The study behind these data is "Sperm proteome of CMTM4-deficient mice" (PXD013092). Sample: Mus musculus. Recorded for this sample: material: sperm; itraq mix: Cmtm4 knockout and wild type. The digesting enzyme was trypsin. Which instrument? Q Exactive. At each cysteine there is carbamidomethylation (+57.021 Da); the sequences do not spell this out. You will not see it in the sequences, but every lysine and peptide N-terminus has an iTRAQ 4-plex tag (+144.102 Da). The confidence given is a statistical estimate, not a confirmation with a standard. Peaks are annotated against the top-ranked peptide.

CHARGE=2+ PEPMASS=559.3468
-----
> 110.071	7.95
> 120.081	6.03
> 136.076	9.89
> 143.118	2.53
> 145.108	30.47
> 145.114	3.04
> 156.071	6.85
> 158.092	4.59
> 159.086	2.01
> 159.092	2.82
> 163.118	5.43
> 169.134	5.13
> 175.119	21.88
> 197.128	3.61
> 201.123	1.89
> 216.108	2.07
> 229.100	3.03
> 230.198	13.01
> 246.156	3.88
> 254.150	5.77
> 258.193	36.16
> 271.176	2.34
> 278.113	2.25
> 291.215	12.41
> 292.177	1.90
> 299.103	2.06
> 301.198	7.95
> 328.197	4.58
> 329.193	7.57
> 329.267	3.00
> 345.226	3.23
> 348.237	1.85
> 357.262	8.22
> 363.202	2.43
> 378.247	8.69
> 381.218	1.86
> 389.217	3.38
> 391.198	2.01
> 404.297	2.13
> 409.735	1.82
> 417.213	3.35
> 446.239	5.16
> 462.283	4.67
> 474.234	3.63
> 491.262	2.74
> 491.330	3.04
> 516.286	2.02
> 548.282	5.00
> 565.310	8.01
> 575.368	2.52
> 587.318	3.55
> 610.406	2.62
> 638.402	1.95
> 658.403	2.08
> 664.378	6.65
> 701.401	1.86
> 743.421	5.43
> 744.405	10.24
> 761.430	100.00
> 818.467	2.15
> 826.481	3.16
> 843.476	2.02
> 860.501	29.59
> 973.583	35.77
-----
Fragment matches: 175.119 -> y1 +R, 345.226 -> y3 +GI, 565.310 -> y5 +GY, 664.378 -> y6 +V, 761.430 -> y7 +P, 381.218 -> y7^2+, 860.501 -> y8 +V, 258.193 -> b1 +L, 357.262 -> b2 +V, 610.406 -> b5 +PVG, 158.092 -> y1-NH3, 271.176 -> y2-NH3, 328.197 -> y3-NH3, 491.262 -> y4-NH3, 548.282 -> y5-NH3, 744.405 -> y7-NH3, 843.476 -> y8-NH3, 230.198 -> a1, 329.267 -> a2, 169.134 -> internal-VP-CO, 197.128 -> internal-VP, 254.150 -> internal-PVG, 278.113 -> internal-GYG, 391.198 -> internal-GYGI, 417.213 -> internal-PVGY, 474.234 -> internal-PVGYG, 587.318 -> internal-PVGYGI, 136.076 -> Imm-Y, 145.108 -> cleaved tag
Top candidate: LVPVGYGIR
Assignment confidence: 0.99
PTMs: only the fixed ones | From protein: Elongation factor 1-delta (Eef1d, P57776) | Neutral mass: 1116.679 Da | Residues the ladder does not order: G7-I8